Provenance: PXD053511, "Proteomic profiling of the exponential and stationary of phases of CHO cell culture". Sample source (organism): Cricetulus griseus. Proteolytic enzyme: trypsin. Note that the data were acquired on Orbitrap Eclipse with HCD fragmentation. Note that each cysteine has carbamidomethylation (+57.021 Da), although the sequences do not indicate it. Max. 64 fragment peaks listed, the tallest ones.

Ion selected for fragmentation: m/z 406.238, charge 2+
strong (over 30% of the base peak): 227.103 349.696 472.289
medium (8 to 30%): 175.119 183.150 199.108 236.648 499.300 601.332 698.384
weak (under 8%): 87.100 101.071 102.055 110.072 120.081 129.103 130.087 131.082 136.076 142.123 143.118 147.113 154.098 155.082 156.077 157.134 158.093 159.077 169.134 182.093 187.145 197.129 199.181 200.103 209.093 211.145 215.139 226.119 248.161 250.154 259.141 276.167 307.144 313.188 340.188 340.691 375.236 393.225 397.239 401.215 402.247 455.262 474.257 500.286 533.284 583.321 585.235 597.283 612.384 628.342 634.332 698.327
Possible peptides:
- LPEPVTR (confidence 99%)
Mods: none | Calculated mass: 810.4600 Da | Matched intensity: 75% | Bond coverage: 6 of 6 | Observed mass: 810.461 Da | Residues the ladder does not order: none
Peak identities: 472.29: y4, 349.70: y6^2, 227.10: int(PE), 199.11: int(PE-CO), 601.33: y5, 698.38: y6, 236.65: y4^2, 183.15: a2, 175.12: y1, 211.15: b2, 340.69: y6-H2O^2, 276.17: y2, 583.32: y5-H2O, 340.19: b3, 375.24: y3, 455.26: y4-NH3, 102.06: immonium E, 259.14: y2-NH3, 197.13: int(PV), 169.13: int(PV-CO), 158.09: y1-NH3, 209.09: int(PE-H2O)